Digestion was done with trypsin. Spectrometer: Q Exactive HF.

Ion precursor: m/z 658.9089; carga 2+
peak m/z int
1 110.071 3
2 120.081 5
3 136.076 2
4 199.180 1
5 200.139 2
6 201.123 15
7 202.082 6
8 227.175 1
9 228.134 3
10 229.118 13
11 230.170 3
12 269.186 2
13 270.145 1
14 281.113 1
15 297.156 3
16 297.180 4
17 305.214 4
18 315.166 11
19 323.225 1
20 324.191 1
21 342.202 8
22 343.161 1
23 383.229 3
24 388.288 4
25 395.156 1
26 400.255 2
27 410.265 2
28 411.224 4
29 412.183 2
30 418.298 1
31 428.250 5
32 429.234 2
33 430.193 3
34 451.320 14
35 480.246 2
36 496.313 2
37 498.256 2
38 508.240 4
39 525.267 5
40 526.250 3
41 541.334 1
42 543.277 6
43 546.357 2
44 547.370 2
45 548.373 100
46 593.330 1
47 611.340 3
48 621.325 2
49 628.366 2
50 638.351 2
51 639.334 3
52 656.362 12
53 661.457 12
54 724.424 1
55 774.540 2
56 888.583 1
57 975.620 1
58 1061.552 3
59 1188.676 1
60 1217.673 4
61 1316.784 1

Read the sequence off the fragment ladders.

From precursor m/z 658.9089 and charge 2+, the neutral mass comes to 1315.803 Da.

y ladder, starting at 19.018 for water plus a proton, read from the C-terminus:
y1 451.320: +432.302 = K(+304.21)
y2 548.373: +97.053 = P
y3 661.457: +113.084 = L/I
y4 774.540: +113.083 = L/I
y5 888.583: +114.043 = N
y6 975.620: +87.037 = S
From the end of the y ladder to the whole peptide (MH+): 341.19 = a gap of unknown composition

The b series goes from the N-terminus, and its starting value is a proton (1.007):
b2 229.118: +228.111 = possibly D + L/I, or E + V, or M + P
b3 342.202: +113.084 = L/I
b4 429.234: +87.032 = S
b5 543.277: +114.043 = N
b6 656.362: +113.085 = L/I
What is left from the last b ion to MH+ less water: 642.44 = a gap of unknown composition

These singly charged ions give only part of the sequence: [228.111 Da]LSNLLPK(+304.21). Leu and Ile weigh the same, so both are written L.

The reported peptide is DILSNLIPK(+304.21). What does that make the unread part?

Gap 228.111 -> DI (228.111)
Its calculated mass is 1315.804 Da, and the precursor gives 1315.803.

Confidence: very strong, 99%
Identified fragments: y2 548.37, a2 201.12, y1 451.32, b2 229.12, b6 656.36, y3 661.46, internal LSN 315.17, b3 342.20, internal SN 202.08, b5 543.28, b5-18 525.27, internal ILSN 428.25, whole tag 305.21, b4-18 411.22, b6-17 639.33, internal LSN-18 297.16, b5-17 526.25, internal NL 228.13, b4 429.23, b6-18 638.35, internal NL-28 200.14, y4 774.54, a6 628.37, internal IL 227.18, b3-18 324.19, internal IL-28 199.18, y5 888.58, y6 975.62